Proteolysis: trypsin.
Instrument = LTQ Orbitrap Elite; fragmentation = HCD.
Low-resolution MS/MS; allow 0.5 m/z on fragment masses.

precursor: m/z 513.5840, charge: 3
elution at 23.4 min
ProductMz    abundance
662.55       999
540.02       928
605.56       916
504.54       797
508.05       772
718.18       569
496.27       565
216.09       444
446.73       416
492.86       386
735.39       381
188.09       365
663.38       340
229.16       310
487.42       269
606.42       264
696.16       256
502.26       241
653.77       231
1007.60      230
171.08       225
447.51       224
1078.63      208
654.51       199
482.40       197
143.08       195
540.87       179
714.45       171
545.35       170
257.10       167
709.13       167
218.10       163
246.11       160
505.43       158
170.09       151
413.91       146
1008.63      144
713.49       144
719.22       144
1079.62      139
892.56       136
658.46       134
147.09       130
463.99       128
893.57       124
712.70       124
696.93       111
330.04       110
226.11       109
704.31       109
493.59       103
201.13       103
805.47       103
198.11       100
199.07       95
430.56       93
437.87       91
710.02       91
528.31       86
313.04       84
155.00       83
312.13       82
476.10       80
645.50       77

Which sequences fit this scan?
NTNMADSFIRQNK (99%)

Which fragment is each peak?
* 662.55 = y11²⁺
* 540.02 = y9²⁺
* 605.56 = y10²⁺
* 504.54 = y8²⁺
* 508.05 = prec-H2O³⁺
* 216.09 = b2
* 446.73 = y7²⁺
* 188.09 = a2
* 1007.60 = y8
* 1078.63 = y9
* 545.35 = y4
* 1008.63 = y8 iso1
* 1079.62 = y9 iso1
* 892.56 = y7
* 658.46 = y5
* 147.09 = y1
* 330.04 = b3 or y5²⁺
* 805.47 = y6
* 198.11 = b2-H2O
* 528.31 = y4-NH3
* 312.13 = b3-H2O

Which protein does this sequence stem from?
Glucanase (cel9P, Q0PRM9, Ruminiclostridium cellulolyticum), residues 86 to 98.

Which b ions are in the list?
b2.

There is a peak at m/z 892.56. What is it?
m/z 892.56 is assigned as y7, that is, the last 7 residues (SFIRQNK), charge 1+.

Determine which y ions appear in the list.
y1, y4, y5, y6, y7, y8, y9, y10 and y11.